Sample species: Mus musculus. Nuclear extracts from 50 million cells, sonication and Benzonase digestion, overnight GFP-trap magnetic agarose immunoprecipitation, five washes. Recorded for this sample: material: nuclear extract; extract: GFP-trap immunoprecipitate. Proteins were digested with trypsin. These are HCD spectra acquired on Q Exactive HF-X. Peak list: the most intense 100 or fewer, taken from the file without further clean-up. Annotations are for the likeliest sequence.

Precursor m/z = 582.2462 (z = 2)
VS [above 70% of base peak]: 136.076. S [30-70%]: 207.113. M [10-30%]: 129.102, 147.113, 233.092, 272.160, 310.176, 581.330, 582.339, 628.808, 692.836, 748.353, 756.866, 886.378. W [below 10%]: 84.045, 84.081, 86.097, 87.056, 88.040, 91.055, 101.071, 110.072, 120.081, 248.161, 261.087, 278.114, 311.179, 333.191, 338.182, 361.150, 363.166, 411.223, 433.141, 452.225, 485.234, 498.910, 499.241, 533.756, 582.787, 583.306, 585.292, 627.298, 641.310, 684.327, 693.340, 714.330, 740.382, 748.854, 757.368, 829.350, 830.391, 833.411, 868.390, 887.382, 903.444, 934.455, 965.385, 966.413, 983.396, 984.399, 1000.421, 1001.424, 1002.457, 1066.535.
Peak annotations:
  147.113 y1 +K
  248.161 y2 +T
  411.223 y3 +Y
  627.298 y5 +SE
  714.330 y6 +S
  829.350 y7 +D
  886.378 y8 +G
  1000.421 y9 +N
  278.114 b2 +YN
  129.102 y1-18
  983.396 y9-17
  261.087 b2-17
  84.045 imm. E-18
  84.081 imm. K-17
  87.056 imm. N
  88.040 imm. D
  136.076 imm. Y
  887.382 y8 iso1
  984.399 y9-17 iso1
  1001.424 y9 iso1
Candidate: YNGDSSEYTK
Probability: 0.99
Could also be: -
Chemical formula: C49H70N12O21
Monoisotopic mass: 1162.4778 Da
Share of listed intensity explained: 43%
Protein's organism: Mus musculus
Order not fixed by the main ion series: S6-E7